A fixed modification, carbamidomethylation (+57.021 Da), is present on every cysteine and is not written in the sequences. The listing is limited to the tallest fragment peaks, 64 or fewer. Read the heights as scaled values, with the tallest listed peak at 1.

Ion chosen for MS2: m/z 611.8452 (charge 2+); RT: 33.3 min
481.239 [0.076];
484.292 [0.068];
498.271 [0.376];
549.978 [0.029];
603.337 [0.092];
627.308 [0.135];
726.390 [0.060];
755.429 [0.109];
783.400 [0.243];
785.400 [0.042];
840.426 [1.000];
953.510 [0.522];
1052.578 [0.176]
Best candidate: AVVLGGVEPPER (0.99)
Molecular formula: C54H91N15O17
Precursor error: +3.4 ppm
Intensity explained: 92%
Bonds covered: 7 of 11
Measured neutral mass: 1221.676 Da
Fragment annotation:
y4	498.271
y5	627.308
y6	726.390
y7	783.400
y8	840.426
y9	953.510
y10	1052.578
y4-17	481.239
prec-17^2	603.337

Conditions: The sample comes from Arabidopsis thaliana. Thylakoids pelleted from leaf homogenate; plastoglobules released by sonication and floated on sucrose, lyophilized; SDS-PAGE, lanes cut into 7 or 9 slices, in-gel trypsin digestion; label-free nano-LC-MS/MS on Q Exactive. Recorded for this sample: strain: Col-0; time: 2.5 weeks growth; medium: soil, 16 hour photoperiod. The enzyme used for digestion was trypsin. Source instrument: Q Exactive.